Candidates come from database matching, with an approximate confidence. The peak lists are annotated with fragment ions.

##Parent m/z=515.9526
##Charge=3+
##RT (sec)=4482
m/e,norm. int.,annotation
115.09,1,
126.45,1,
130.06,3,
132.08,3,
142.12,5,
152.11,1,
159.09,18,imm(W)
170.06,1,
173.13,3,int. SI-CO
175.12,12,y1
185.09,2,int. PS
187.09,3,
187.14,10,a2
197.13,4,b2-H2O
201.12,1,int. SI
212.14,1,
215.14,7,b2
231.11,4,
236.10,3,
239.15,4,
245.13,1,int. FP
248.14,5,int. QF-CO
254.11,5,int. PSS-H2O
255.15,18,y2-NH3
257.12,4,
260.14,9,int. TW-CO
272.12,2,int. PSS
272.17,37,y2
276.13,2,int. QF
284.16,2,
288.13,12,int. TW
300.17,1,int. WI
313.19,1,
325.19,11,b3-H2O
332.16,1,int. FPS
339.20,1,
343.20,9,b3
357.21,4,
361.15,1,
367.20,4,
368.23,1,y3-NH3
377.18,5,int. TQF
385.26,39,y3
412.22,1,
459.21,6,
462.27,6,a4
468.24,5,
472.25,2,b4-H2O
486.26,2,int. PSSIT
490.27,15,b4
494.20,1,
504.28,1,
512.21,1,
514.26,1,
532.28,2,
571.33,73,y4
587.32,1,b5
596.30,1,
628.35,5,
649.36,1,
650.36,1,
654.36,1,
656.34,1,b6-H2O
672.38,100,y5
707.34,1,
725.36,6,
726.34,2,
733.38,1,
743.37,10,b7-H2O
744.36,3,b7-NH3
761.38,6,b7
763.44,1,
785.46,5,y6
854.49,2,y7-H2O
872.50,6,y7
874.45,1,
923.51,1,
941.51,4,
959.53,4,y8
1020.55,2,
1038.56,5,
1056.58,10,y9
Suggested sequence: LTQFPSSITWIPR [confident]
Theoretical neutral mass: 1544.8351 Da; Share of listed intensity explained: 82%; Bond coverage: 11 of 12; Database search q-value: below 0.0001; Taxon: Sordaria macrospora; Residues the ladder does not order: L1-T2

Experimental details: The sample was sourced from Sordaria macrospora. The sample: strain: R19027 (wild type); genotype: wild type; genome: PRJNA391581; material: mycelium; time: 7 days; medium: BMM liquid medium; method: trypsin digestion, pH 8. Proteins were proteolysed with trypsin.